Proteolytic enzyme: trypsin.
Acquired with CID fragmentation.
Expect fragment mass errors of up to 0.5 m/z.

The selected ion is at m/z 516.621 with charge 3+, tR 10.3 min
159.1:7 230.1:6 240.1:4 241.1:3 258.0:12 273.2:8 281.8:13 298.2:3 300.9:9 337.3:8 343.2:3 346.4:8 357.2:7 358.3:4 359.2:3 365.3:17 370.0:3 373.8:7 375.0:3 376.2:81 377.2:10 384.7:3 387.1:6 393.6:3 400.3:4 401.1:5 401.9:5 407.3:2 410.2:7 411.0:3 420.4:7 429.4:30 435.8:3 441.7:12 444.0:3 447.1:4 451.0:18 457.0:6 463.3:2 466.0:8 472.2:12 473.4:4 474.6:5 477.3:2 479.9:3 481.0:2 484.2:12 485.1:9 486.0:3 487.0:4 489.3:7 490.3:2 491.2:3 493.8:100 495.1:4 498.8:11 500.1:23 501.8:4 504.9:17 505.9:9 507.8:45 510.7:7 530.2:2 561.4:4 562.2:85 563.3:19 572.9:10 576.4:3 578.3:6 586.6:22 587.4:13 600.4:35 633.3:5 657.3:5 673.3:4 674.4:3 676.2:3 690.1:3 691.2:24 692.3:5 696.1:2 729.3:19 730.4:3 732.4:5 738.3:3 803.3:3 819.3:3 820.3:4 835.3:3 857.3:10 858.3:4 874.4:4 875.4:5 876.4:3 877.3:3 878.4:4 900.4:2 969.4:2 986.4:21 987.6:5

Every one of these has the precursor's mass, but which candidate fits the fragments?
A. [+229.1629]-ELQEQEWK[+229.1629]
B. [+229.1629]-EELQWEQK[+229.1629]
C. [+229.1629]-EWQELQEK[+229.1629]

Answer: A
How many b and y ions does each candidate match? 14 for A, 7 for B and 8 for C.

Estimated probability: 99%
Fragment ions:
- 493.8: b(6)^2
- 562.2: y(2)
- 376.2: y(1)
- 600.4: b(3)
- 429.4: b(5)^2
- 691.2: y(3)
- 986.4: b(6)
- 563.3: y(2) 13C
- 729.3: b(4)
- 365.3: b(4)^2
- 281.8: y(2)^2
- 472.2: b(2)
- 857.3: b(5)
- 377.2: y(1) 13C
- 300.9: b(3)^2
- 159.1: imm(W)
- 692.3: y(3) 13C
- 987.6: b(6) 13C
- 473.4: b(2) 13C
- 858.3: b(5) 13C
- 730.4: b(4) 13C
- 819.3: y(4)